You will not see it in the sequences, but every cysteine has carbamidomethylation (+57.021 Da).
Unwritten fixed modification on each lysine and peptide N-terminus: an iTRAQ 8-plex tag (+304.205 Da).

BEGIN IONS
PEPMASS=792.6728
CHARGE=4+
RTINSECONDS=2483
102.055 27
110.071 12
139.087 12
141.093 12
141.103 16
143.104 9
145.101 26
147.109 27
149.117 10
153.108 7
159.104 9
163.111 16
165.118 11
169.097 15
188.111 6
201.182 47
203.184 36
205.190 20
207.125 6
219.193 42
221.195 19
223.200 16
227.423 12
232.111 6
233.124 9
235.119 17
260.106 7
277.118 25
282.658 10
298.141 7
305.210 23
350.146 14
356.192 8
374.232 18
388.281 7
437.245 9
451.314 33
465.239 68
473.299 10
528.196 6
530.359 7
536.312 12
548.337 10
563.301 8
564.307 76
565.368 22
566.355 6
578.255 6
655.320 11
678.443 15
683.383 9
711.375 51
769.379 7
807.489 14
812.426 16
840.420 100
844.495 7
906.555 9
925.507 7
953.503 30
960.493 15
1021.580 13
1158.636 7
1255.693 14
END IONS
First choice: CVFELPAEN[Deamidated]DKPHDVEINK 75%; alternatively CVFELPAENDKPHDVEINK as its M+1 isotope 15%
Deamidation and a 13C precursor both add about 1 Da.
Observed mass: 3166.662 Da
Peak assignments (first sequence):
102.055,Imm-E
110.071,Imm-H
141.103,int PA-CO
169.097,int PA
207.125,int PH-CO
235.119,int PH
277.118,int FE
298.141,int PAE
305.210,intact tag
350.146,int PHD
437.245,a1
451.314,y1
465.239,b1
530.359,int KP
536.312,a2
548.337,y2-NH3
564.307,b2
565.368,y2
578.255,int PHDVE
678.443,y3
683.383,a3
711.375,b3
807.489,y4
812.426,a4
840.420,b4
844.495,y9++
906.555,y5
925.507,a5
953.503,b5
960.493,int PAEN[Deamidated]DK
1021.580,y6
1158.636,y7
1255.693,y8

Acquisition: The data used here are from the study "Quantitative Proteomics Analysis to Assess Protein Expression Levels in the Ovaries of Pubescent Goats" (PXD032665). The biological material was derived from Capra hircus. Experimental condition: strain: Anhui white goat; material: ovary; itraq mix: prepubertal and pubertal ovaries. Digested with trypsin. The experiment used Q Exactive HF as its mass spectrometer.